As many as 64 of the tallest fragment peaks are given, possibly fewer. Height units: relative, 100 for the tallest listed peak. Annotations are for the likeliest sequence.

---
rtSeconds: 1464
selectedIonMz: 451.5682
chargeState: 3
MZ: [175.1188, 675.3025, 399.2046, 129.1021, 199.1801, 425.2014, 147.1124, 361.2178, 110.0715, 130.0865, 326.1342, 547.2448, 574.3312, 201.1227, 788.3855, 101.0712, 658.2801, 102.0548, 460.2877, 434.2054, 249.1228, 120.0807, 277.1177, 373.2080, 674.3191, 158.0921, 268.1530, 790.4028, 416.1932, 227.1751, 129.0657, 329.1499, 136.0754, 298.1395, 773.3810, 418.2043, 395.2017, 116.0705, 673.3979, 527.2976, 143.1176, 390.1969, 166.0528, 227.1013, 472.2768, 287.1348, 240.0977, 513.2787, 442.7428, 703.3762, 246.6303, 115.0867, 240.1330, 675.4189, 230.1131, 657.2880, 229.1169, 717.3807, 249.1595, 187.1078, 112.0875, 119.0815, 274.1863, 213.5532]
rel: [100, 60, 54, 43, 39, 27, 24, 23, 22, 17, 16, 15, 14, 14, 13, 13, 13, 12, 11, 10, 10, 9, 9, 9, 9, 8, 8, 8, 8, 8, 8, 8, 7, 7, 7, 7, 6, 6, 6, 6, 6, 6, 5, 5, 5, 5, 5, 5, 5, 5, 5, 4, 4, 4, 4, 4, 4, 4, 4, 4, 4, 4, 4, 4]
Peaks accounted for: y1 (175.1188), y2 (274.1863), y3 (361.2178), y4 (460.2877), y5 (574.3312), y6 (703.3762), y7 (790.4028), b3 (395.2017), b4^2 (246.6303), y1-NH3 (158.0921), y7-NH3 (773.3810), internal-EPA (298.1395), Imm-E (102.0548), Imm-H (110.0715), Imm-R-NH3 (112.0875)
Best candidate: HKEPASENVSVR 0.98
Error: -1.2 ppm; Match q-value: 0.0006; From protein: Pleckstrin homology-like domain family B member 2 (Phldb2, Q8K1N2); Order not shown by the fragments: H1-E3

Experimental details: This sample is of Mus musculus origin. Sample details: genotype: wild type; material: lung; extract: integral membrane fraction (carbonate-extracted); time: adult. enzyme=trypsin.